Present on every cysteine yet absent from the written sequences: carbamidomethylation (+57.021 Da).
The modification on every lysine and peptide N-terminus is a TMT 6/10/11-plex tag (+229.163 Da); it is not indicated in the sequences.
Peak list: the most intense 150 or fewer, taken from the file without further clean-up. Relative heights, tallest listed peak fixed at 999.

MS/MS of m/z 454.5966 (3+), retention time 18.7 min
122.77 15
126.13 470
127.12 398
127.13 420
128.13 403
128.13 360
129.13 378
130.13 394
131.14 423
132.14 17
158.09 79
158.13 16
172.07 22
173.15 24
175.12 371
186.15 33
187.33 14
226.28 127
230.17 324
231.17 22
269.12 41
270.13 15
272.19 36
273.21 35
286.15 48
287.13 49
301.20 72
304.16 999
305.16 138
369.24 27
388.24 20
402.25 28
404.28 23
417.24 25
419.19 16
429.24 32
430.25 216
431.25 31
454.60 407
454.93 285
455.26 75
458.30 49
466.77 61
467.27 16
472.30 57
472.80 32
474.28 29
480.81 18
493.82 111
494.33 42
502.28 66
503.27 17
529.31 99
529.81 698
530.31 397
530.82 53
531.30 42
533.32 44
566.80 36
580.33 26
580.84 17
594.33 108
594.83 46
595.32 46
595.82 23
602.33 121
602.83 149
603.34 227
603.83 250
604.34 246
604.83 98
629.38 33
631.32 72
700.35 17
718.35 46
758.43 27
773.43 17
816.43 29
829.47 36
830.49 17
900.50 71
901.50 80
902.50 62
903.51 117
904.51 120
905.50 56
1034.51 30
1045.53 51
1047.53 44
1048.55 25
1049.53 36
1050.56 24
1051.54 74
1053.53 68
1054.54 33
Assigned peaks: tag reporter (126.13), tag reporter (127.12), tag reporter (127.13), tag reporter (128.13), tag reporter (128.13), tag reporter (129.13), tag reporter (130.13), tag reporter (131.14), y1-17 (158.09), y1 (175.12), whole tag (230.17), whole tag+i (231.17), a1 (273.21), y2-18 (286.15), y2-17 (287.13), b1 (301.20), y2 (304.16), y2+i (305.16), a2 (402.25), y5^2 (417.24), y3 (419.19), b2 (430.25), b2+i (431.25), prec^3 (454.60), prec^3+i (454.93), prec^3+2i (455.26), y6^2 (466.77), y6^2+i (467.27), b5^2 (472.30), b5^2+i (472.80), b3 (529.31), b6^2 (529.81), internal GKD (530.31), y7^2 (531.30), b7^2 (594.33), b7^2+i (594.83), b7^2+2i (595.32), internal KDE (602.33), internal VGKD (629.38), y4-18 (758.43), y5-17 (816.43)
Peptide: AEVGKDER [secure, 99%]
Modified residues: only the fixed ones | Formula: C52[13C]8H102N14[15N]2O19 | Explained intensity: 73% | Protein: Band 4.1-like protein 2 (EPB41L2, O43491) | Observed mass: 1360.768 Da | Residues whose order the peaks leave open: G4-K5

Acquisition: Organism of origin: Homo sapiens. Recorded for this sample: strain: SaOS-2; material: osteosarcoma cells; tmt mix: MST4 overexpression and empty vector control, three replicates each. The enzyme used for digestion was trypsin. MS2 spectra: HCD, acquired on Orbitrap Fusion.